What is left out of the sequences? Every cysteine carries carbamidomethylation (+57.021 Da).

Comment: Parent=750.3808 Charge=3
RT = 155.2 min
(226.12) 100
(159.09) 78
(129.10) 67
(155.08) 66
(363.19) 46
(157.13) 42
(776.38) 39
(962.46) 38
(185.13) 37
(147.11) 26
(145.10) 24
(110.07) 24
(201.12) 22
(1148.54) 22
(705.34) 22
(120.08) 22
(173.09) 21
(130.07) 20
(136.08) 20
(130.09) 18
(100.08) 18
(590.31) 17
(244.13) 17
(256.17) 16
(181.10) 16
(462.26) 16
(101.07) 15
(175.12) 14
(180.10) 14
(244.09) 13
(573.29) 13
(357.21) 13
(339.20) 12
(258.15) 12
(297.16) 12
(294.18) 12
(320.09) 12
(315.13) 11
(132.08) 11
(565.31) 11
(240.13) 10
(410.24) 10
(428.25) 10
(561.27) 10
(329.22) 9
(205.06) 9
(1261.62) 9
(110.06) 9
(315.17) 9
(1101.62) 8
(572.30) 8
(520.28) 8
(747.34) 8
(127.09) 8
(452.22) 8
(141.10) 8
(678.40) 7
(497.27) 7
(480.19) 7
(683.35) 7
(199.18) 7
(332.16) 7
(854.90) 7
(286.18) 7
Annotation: 101.07 immonium Q, 129.10 y1-18, 130.09 y1-17, 145.10 a2, 147.11 y1, 155.08 b2-18, 157.13 int. AL-28, 159.09 immonium W, 173.09 b2, 185.13 int. AL, 205.06 int. M[Oxidation]G, 226.12 b3-18, 244.09 int. DQ, 244.13 b3, 256.17 int. ALA, 258.15 y2-18, 286.18 int. TAL, 297.16 int. QVS-18, 315.13 int. ADQ, 315.17 int. QVS, 320.09 int. M[Oxidation]GD, 329.22 a4, 332.16 int. AIM[Oxidation], 339.20 b4-18, 357.21 b4, 363.19 y3, 410.24 b5-18, 428.25 b5, 462.26 y4, 572.30 y5-18, 573.29 y5-17, 590.31 y5, 705.34 y6, 776.38 y7, 854.90 y14^2+, 962.46 y8, 1148.54 y9, 1261.62 y10
Potential peptides:
1. ATALAIM[Oxidation]GDKLWWADQVSEK [99%]
PTMs: oxidation on M7
Precursor mass error: +0.3 ppm
Explained intensity: 74%
Protein: Prolow-density lipoprotein receptor-related protein 1 (LRP1, Q07954)
Residues: 1789-1808
Order not fixed by the main ion series: A1-T2, M7-K10, S18-E19

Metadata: Sample origin: Homo sapiens. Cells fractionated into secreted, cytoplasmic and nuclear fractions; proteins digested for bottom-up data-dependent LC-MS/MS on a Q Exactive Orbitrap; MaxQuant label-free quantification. Protease: trypsin. Fragmentation: HCD.